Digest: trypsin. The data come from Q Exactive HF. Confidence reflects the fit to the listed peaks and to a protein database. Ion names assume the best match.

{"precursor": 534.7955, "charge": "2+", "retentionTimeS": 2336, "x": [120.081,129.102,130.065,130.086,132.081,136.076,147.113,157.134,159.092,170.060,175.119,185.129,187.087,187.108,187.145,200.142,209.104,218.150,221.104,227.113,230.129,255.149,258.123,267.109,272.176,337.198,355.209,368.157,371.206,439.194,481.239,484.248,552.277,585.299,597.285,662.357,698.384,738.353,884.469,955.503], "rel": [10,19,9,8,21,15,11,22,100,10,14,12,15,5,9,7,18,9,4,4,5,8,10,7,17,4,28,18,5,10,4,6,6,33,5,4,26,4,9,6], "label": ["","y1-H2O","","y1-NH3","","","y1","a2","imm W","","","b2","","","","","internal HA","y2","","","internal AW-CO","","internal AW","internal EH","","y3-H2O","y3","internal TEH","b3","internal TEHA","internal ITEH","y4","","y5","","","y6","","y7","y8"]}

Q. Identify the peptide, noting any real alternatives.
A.
1) LAWITEHAK [99%]

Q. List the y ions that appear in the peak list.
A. y1, y2, y3, y4, y5, y6, y7 and y8.

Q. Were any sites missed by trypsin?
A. There are none.

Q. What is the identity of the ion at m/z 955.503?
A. mz=955.503; ion=y8; description=the last 8 residues (AWITEHAK), charge 1+